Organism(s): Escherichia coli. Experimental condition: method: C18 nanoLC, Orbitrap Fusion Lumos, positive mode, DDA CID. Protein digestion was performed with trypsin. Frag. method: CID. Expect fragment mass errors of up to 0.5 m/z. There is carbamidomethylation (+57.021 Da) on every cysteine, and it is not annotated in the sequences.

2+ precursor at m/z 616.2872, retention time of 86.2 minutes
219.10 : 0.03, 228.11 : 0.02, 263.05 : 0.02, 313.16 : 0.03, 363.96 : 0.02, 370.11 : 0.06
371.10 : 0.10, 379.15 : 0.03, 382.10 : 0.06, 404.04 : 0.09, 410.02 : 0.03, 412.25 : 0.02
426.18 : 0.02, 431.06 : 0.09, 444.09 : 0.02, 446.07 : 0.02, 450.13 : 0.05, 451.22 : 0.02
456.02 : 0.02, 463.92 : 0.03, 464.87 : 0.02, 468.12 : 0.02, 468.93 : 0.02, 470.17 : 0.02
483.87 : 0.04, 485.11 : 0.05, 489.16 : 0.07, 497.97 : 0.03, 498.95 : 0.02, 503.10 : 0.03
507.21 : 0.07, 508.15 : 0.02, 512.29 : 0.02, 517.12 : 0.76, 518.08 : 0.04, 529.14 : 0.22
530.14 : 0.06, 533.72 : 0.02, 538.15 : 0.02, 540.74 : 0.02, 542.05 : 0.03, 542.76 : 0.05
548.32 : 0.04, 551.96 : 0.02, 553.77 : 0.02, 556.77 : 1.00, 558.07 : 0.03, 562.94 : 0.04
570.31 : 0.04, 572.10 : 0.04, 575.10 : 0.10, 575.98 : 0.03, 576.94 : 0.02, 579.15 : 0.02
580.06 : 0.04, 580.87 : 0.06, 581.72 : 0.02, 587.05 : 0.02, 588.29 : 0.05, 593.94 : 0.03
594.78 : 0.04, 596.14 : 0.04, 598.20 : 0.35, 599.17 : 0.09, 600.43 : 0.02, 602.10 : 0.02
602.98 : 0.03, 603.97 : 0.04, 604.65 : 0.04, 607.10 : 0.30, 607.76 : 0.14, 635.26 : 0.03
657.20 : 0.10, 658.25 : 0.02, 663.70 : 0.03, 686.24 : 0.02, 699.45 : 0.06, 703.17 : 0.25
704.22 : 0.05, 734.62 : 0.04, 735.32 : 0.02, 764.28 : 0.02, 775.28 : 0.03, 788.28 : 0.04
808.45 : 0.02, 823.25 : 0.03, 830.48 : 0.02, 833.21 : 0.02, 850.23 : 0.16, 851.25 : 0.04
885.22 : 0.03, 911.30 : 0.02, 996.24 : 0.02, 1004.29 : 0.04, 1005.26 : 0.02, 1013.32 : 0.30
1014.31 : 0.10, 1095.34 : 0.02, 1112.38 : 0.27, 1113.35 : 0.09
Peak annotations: y2 +VT at 219.10; y3 +Y at 382.10; y4 +F at 529.14; y5 +Q at 657.20; y6 +M at 788.28; y8 +SE at 1004.29; b2 +NL at 228.11; b4 +SE at 444.09; b5 +M at 575.10; b6 +Q at 703.17; b7 +F at 850.23; b8 +Y at 1013.32; b9 +V at 1112.38; b4-18 at 426.18; b5-17 at 558.07; b6-17 at 686.24; b7-17 at 833.21; b9-17 at 1095.34; p-18^2 at 607.10; y4 isotope at 530.14; b5 isotope at 575.98; y5 isotope at 658.25; b6 isotope at 704.22; b7 isotope at 851.25; y8 isotope at 1005.26; b8 isotope at 1014.31; b9 isotope at 1113.35
Peptide: NLSEMQFYVT, high, 99%
Modified residues: none
Elemental formula: C55H82N12O18S
Calculated monoisotopic mass: 1230.5591 Da
Share of listed intensity explained: 34%
Cleavages seen: 7 of 9
Protein match: Peptide methionine sulfoxide reductase MsrB (msrB, P0A748)
Protein positions: 13-22
Precursor neutral mass: 1230.560 Da